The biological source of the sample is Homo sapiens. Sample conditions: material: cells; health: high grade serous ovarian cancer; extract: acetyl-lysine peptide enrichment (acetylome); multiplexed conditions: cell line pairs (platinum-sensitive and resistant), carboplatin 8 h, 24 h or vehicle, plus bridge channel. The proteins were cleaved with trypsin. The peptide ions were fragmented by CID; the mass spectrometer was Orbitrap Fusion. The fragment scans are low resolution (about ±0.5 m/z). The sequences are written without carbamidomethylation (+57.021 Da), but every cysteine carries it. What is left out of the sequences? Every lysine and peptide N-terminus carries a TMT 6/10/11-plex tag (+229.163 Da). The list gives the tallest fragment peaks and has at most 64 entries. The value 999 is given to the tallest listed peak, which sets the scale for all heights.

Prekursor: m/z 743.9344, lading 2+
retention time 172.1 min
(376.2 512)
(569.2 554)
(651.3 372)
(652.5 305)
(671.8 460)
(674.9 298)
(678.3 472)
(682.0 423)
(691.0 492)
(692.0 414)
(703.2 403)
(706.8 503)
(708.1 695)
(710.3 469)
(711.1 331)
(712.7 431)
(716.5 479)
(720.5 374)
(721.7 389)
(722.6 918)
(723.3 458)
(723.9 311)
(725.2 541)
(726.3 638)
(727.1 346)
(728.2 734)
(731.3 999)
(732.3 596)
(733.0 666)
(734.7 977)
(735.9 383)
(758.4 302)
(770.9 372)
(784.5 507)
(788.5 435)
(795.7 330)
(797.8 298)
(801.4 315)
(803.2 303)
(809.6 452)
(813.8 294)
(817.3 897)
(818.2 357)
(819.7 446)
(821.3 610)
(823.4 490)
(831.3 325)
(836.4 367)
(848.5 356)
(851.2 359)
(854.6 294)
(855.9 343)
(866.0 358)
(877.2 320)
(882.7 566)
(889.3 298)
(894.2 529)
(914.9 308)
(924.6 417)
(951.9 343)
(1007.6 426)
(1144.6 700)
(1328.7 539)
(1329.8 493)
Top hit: LGYFLALTGFR
Match confidence: probable, 90%
Other contenders: none
Modified residues: only the fixed ones; Elemental formula: C70[13C]4H112N15[15N]O16; Calculated monoisotopic mass: 1485.8547 Da; Cleavages seen: 5 of 10; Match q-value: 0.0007; Protein's organism: Homo sapiens
Ions assigned: b4 (710.3); parent-H2O²⁺ (734.7); b5 (823.4); y8 (924.6); b7 (1007.6); y10 (1144.6)